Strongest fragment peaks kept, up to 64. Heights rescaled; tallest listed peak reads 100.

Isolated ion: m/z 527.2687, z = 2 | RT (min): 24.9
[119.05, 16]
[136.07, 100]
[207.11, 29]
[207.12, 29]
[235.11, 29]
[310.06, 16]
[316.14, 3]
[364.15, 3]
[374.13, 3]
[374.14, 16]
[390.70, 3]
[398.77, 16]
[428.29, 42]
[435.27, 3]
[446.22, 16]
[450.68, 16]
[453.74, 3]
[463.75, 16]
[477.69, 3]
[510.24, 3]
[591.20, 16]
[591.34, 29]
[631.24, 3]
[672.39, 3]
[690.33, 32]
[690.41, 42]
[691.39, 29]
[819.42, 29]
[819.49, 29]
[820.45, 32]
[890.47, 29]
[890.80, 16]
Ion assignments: [(428.29, "y4"), (591.34, "y5"), (690.41, "y6"), (819.42, "y7"), (890.47, "y8"), (235.11, "b2"), (364.15, "b3"), (207.12, "a2"), (136.07, "Imm-Y")]
Proposed peptide: YAEVM[Dioxidation]PALK (0.90)
Modifications: dioxidation on M5; Mass error: +1.5 ppm; Bond coverage: 5 of 8; Observed mass: 1052.523 Da; Order taken from the database: P6-K9

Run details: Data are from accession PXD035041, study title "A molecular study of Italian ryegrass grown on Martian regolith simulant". The sample originates from Lolium multiflorum. The sample: material: root. Digestion: trypsin. Spectra from TripleTOF 6600.